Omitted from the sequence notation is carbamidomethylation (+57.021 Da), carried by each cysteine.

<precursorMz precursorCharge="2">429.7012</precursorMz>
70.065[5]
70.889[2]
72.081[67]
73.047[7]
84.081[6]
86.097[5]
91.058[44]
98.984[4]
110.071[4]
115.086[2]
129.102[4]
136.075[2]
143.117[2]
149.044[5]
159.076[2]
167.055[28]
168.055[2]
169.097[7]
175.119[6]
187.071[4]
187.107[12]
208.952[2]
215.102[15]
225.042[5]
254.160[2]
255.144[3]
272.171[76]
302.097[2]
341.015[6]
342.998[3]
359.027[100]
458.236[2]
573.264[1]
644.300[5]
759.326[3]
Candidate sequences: {"VDADADPR": "high"}
Modified residues: none; Formula: C34H55N11O15; Mass error: -0.1 ppm; Matched intensity: 46%; Backbone bonds with an ion: 6 of 7; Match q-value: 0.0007; From protein: Monocyte differentiation antigen CD14 (CD14, P08571); Protein positions: 73-80; Precursor neutral mass: 857.388 Da; Order taken from the database: A5-D6
Annotation:
70.065[5] imm P
70.889[2] ?
72.081[67] imm V
73.047[7] ?
84.081[6] ?
86.097[5] ?
91.058[44] ?
98.984[4] ?
110.071[4] ?
115.086[2] ?
129.102[4] ?
136.075[2] ?
143.117[2] ?
149.044[5] ?
159.076[2] int DA-CO
167.055[28] ?
168.055[2] ?
169.097[7] ?
175.119[6] y1
187.071[4] int DA
187.107[12] a2
208.952[2] ?
215.102[15] b2
225.042[5] ?
254.160[2] y2-H2O
255.144[3] y2-NH3
272.171[76] y2
302.097[2] int DAD
341.015[6] ?
342.998[3] ?
359.027[100] ?
458.236[2] y4
573.264[1] y5
644.300[5] y6
759.326[3] y7

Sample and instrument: Taxon: Homo sapiens. The digest was prepared with trypsin. Analysis was carried out on Q Exactive. Where isotope peaks gave a fragment's charge, it was converted to its singly charged m/z.